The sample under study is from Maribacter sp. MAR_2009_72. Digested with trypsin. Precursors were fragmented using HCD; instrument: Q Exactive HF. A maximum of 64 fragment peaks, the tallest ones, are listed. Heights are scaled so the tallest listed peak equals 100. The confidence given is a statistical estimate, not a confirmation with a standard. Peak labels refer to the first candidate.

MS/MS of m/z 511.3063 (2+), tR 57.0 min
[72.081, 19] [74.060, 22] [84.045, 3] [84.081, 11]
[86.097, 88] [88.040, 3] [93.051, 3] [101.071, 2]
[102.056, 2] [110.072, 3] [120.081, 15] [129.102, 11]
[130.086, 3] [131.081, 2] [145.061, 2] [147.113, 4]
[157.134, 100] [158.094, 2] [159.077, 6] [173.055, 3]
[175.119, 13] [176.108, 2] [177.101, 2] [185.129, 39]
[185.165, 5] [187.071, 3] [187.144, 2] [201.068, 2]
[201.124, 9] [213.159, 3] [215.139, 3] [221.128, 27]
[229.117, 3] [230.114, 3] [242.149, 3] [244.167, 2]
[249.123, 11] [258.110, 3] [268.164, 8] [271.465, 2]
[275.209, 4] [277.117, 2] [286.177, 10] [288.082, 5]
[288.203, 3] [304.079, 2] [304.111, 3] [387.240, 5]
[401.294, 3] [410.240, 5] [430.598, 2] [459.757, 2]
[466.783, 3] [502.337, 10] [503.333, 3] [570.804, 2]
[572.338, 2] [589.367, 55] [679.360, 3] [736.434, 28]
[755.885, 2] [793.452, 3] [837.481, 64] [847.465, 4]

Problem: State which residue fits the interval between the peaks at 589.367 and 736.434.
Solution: Delta = 147.067; match: phenylalanine (F) (residue mass 147.068).

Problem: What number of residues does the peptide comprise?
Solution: Residues: 9.

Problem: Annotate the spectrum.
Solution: {"175.12": "y1 +R", "288.20": "y2 +L", "502.34": "y4 +TL", "589.37": "y5 +S", "736.43": "y6 +F", "837.48": "y7 +T", "185.13": "b2 +AI", "286.18": "b3 +T", "158.09": "y1-NH3", "572.34": "y5-NH3", "410.24": "y7-H2O²⁺", "466.78": "y8-H2O²⁺", "268.16": "b3-H2O", "157.13": "a2", "187.14": "int(IT-CO)", "215.14": "int(IT)", "221.13": "int(TF-CO)", "249.12": "int(TF)", "74.06": "immonium T", "86.10": "immonium L/I", "120.08": "immonium F"}

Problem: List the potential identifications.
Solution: AITFSTLLR
Posterior probability: 99%
Other contenders: none in contention

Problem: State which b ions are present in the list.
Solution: b2 and b3.

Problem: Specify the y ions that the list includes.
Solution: y1, y2, y4, y5, y6 and y7.

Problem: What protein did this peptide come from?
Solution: Uncharacterized protein (V1I91_03895, A0ABU7IRK5, Maribacter cobaltidurans), residues 235 to 243.

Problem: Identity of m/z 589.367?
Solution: At m/z 589.367: y5, corresponding to the last 5 residues (STLLR), charge 1+.